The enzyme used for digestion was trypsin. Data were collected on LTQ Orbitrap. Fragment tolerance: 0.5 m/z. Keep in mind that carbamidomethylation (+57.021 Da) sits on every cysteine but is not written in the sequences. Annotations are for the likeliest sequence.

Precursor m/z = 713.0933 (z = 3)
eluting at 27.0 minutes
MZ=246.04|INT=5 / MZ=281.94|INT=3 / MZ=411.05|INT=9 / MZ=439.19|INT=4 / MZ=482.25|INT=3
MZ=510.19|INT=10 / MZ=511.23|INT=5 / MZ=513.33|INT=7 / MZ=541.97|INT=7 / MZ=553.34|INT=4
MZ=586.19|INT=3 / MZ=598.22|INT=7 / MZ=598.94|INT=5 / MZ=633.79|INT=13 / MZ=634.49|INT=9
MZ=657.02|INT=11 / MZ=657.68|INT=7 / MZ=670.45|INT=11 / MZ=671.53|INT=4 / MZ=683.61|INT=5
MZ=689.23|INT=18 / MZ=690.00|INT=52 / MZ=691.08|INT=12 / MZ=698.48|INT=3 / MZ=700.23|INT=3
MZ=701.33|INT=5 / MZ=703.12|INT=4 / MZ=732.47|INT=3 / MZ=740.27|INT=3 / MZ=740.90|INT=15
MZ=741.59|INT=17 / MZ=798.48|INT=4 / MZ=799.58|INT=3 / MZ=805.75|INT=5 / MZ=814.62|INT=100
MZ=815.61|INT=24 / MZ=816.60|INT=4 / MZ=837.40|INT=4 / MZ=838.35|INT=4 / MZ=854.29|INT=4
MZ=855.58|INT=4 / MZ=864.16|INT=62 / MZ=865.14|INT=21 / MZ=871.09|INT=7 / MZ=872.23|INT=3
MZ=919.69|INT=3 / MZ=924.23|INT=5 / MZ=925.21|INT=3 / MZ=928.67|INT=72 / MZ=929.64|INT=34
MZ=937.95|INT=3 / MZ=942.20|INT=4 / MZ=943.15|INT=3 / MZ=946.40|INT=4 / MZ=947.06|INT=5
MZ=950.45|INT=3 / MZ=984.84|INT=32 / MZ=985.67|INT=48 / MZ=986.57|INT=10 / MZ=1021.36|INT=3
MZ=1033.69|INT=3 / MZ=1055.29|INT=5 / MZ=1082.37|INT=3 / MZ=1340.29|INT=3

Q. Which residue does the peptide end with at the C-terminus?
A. That is lysine (K).

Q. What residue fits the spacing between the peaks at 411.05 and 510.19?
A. Here the gap is 99.14, a match for valine (V) with its residue mass of 99.07.

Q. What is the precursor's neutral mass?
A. The neutral mass is 2136.258 Da, from (m/z − 1.00728) × 3.

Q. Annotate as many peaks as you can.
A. y2 246.04, y7 798.48, y9 2+ 513.33, y10 2+ 541.97, y11 2+ 598.22, y12 2+ 633.79, y14 2+ 740.90, y15 2+ 814.62, y16 2+ 864.16, y17 2+ 928.67, y18 2+ 984.84, y19 2+ 1033.69, b3 281.94, b4 411.05, b5 510.19, b18 2+ 946.40, b7-H2O 740.27, y18 3+ or b6 657.02, b13 2+ or y6 670.45

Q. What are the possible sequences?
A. APIEVFTLAIGNIKPVVEVK (0.99)